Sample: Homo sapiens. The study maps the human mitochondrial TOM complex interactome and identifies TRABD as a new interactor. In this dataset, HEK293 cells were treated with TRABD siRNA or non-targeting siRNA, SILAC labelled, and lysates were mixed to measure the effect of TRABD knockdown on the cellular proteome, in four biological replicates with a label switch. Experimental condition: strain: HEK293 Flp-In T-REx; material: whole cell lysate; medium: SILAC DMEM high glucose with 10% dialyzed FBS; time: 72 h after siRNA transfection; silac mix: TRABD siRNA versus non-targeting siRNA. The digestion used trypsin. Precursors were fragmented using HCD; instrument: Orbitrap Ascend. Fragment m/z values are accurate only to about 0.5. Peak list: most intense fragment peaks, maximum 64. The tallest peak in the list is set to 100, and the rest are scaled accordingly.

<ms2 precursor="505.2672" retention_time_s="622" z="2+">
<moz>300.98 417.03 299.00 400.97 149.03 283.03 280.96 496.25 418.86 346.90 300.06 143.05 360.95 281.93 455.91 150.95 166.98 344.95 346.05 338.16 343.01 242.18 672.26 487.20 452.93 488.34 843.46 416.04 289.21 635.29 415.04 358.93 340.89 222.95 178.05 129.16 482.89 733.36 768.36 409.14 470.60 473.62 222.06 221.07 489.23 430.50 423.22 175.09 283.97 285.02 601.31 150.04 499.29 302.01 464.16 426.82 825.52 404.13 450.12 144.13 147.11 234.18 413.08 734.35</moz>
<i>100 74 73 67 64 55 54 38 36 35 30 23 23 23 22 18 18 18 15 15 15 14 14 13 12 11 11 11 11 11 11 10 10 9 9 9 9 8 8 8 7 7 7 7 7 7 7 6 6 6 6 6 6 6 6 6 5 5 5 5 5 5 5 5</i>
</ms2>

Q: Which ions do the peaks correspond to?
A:
| m/z | ion |
|---|---|
| 242.18 | y2 |
| 299.00 | y3 |
| 601.31 | y7 |
| 300.98 | y7++ |
| 843.46 | y9 |
| 409.14 | b3 |
| 768.36 | b8 |
| 166.98 | y1-H2O |

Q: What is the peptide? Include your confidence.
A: {"R(+10.01)LESSGAGGR(+10.01)": "98%"}

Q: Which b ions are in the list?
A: b3 and b8.

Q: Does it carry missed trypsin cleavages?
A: No.

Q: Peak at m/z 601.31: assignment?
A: The identity of the m/z 601.31 peak is y7: the last 7 residues (SSGAGGR), charge 1+.

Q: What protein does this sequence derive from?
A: Myeloid leukemia factor 2 (MLF2, Q15773), residues 213 to 222.